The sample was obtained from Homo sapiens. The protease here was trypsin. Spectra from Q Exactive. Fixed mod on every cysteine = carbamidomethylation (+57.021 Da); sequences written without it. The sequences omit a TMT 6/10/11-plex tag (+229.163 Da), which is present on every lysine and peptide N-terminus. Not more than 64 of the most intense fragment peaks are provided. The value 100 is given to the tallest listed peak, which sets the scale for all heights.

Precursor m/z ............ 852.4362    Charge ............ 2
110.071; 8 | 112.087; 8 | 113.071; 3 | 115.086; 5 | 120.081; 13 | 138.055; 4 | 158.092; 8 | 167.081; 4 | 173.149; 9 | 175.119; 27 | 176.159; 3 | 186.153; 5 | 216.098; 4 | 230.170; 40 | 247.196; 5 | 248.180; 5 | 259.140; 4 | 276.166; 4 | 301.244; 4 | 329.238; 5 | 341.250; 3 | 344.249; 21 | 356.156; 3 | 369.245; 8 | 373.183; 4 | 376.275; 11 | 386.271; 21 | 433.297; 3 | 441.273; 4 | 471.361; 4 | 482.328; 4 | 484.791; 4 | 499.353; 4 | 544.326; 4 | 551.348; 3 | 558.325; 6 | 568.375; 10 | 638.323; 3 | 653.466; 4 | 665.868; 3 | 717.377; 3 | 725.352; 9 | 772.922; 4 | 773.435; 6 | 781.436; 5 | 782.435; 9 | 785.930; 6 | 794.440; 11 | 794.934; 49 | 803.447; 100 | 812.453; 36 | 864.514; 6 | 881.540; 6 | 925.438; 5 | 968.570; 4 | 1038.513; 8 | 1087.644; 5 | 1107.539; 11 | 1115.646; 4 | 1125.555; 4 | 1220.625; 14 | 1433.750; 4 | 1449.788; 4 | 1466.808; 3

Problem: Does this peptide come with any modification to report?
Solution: Yes, it is modified: phosphorylation on S3.

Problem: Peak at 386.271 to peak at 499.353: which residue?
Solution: gap=113.082; residue=leucine or isoleucine (L/I); residue mass=113.084

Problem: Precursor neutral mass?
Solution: Taking the proton mass 1.00728 off the m/z and then multiplying by 2 gives 1702.858 Da.

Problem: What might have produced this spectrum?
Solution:
1) RLS[Phospho]LAESFTNTR (secure)

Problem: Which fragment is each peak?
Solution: 112.087 is imm. R-NH3, 120.081 is imm. F, 158.092 is y1-NH3, 175.119 is y1, 216.098 is internal TN, 230.170 is cleaved tag, 259.140 is y2-NH3, 276.166 is y2, 373.183 is y3-NH3, 386.271 is b1, 441.273 is b6-H3PO4++, 471.361 is a2, 482.328 is b2-NH3, 484.791 is b7-H3PO4++, 499.353 is b2, 558.325 is b8-H3PO4++, 568.375 is b3-H3PO4, 638.323 is y5, 665.868 is b10-H3PO4++, 725.352 is y6, 803.447 is precursor-H3PO4++, 881.540 is b6-H3PO4, 925.438 is y8, 968.570 is b7-H3PO4, 1038.513 is y9, 1107.539 is y10-H3PO4, 1115.646 is b8-H3PO4, 1220.625 is y11-H3PO4

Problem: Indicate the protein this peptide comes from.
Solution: Trafficking kinesin-binding protein 1 (TRAK1, Q9UPV9), residues 717 to 728.

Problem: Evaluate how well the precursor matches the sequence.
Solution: Calculation gives m/z 852.4376, hence an error of -1.6 ppm.

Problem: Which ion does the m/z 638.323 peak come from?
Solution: m/z: 638.323 | Ion: y5 | Description: the last 5 residues (FTNTR), charge 1+